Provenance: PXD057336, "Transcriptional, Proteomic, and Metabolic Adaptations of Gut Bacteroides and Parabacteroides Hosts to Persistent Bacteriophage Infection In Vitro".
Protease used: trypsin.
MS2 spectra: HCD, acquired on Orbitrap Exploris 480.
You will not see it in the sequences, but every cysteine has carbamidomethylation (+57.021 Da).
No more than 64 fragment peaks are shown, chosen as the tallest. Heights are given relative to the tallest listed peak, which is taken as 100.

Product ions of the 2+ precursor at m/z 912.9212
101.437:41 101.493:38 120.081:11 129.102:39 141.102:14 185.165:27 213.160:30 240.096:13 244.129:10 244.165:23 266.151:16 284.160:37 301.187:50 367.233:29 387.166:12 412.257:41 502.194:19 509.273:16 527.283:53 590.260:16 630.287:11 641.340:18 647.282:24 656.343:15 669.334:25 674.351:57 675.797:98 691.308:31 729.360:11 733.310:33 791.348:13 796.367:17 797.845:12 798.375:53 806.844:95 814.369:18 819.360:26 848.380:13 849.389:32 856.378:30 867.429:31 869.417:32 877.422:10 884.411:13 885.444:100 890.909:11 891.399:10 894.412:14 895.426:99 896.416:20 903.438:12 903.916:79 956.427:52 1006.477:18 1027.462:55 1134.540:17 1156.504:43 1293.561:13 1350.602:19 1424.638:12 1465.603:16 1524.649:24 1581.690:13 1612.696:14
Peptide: IVFDGHEAHQTCEGPK
Chance of being right: 0.99
Modifications: only the fixed ones
Molecular formula: C78H117N23O26S
Monoisotopic mass: 1823.8261 Da
Error: +1.0 ppm
Cleavages seen: 13 of 15
Neutral mass: 1823.828 Da
Order taken from the database: C12-E13, P15-K16
Marked peaks:
120.081	F immonium
129.102	y1-18
185.165	a2
213.160	b2
244.165	y2
284.160	y3-17
301.187	y3
590.260	y5
641.340	a6
647.282	y11(2+)
669.334	b6
675.797	y12(2+)
691.308	y6
733.310	y13(2+)
791.348	b14(2+)
797.845	y14-18(2+)
798.375	b7
806.844	y14(2+)
819.360	y7
856.378	y15(2+)
869.417	b8
903.916	precursor-18(2+)
956.427	y8
1006.477	b9
1027.462	y9
1134.540	b10
1156.504	y10
1293.561	y11
1350.602	y12
1465.603	y13
1524.649	b13
1581.690	b14
1612.696	y14